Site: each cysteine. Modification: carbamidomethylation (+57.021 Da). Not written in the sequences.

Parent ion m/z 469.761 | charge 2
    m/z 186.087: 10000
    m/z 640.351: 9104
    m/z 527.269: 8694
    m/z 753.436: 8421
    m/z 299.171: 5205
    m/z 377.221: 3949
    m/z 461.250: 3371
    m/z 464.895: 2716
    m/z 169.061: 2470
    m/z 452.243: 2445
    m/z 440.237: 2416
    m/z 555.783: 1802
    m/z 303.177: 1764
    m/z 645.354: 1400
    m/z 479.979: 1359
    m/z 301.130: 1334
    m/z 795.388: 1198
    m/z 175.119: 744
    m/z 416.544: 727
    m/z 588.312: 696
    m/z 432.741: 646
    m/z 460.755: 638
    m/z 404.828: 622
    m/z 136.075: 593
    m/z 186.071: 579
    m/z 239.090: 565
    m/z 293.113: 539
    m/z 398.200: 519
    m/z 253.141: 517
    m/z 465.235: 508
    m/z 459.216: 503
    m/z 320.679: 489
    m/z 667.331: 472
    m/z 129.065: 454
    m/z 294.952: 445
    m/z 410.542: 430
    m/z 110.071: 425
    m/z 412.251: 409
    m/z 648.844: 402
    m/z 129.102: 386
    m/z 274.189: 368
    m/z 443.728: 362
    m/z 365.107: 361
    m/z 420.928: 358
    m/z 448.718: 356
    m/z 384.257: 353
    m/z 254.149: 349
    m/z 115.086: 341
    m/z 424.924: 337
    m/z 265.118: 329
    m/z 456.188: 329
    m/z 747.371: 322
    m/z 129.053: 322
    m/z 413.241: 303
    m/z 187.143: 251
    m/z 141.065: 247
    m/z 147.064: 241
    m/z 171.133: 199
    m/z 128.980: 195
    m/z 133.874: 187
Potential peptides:
1) GQLLSHQR	confident, 99%
Mods: none | Theoretical neutral mass: 937.5094 Da | Share of listed intensity explained: 69% | Bond coverage: 6 of 7 | Protein: Zinc finger protein 786 (ZNF786, Q8N393) | Residues: 606-613 | Protein's organism: Homo sapiens | Neutral mass: 937.507 Da
Fragment assignments:
    m/z 186.087: 10000 [b_2]
    m/z 640.351: 9104 [y_5]
    m/z 527.269: 8694 [y_4]
    m/z 753.436: 8421 [y_6]
    m/z 299.171: 5205 [b_3]
    m/z 377.221: 3949 [y_6++]
    m/z 461.250: 3371 [parent-NH3++]
    m/z 464.895: 2716 [unassigned]
    m/z 169.061: 2470 [b_2-NH3]
    m/z 452.243: 2445 [unassigned]
    m/z 440.237: 2416 [y_3]
    m/z 555.783: 1802 [unassigned]
    m/z 303.177: 1764 [y_2]
    m/z 645.354: 1400 [unassigned]
    m/z 479.979: 1359 [unassigned]
    m/z 301.130: 1334 [unassigned]
    m/z 795.388: 1198 [unassigned]
    m/z 175.119: 744 [y_1]
    m/z 416.544: 727 [unassigned]
    m/z 588.312: 696 [unassigned]
    m/z 432.741: 646 [y_7-NH3++]
    m/z 460.755: 638 [parent-H2O++]
    m/z 404.828: 622 [unassigned]
    m/z 136.075: 593 [unassigned]
    m/z 186.071: 579 [unassigned]
    m/z 239.090: 565 [unassigned]
    m/z 293.113: 539 [unassigned]
    m/z 398.200: 519 [unassigned]
    m/z 253.141: 517 [unassigned]
    m/z 465.235: 508 [unassigned]
    m/z 459.216: 503 [unassigned]
    m/z 320.679: 489 [y_5++]
    m/z 667.331: 472 [unassigned]
    m/z 129.065: 454 [unassigned]
    m/z 294.952: 445 [unassigned]
    m/z 410.542: 430 [unassigned]
    m/z 110.071: 425 [imm. H]
    m/z 412.251: 409 [b_4]
    m/z 648.844: 402 [unassigned]
    m/z 129.102: 386 [unassigned]
    m/z 274.189: 368 [unassigned]
    m/z 443.728: 362 [unassigned]
    m/z 365.107: 361 [unassigned]
    m/z 420.928: 358 [unassigned]
    m/z 448.718: 356 [unassigned]
    m/z 384.257: 353 [a_4]
    m/z 254.149: 349 [unassigned]
    m/z 115.086: 341 [unassigned]
    m/z 424.924: 337 [unassigned]
    m/z 265.118: 329 [unassigned]
    m/z 456.188: 329 [unassigned]
    m/z 747.371: 322 [b_7-NH3]
    m/z 129.053: 322 [unassigned]
    m/z 413.241: 303 [unassigned]
    m/z 187.143: 251 [unassigned]
    m/z 141.065: 247 [unassigned]
    m/z 147.064: 241 [unassigned]
    m/z 171.133: 199 [unassigned]
    m/z 128.980: 195 [unassigned]
    m/z 133.874: 187 [unassigned]

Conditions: Source species: Homo sapiens. The enzyme used for digestion was trypsin. Fragmentation method: HCD.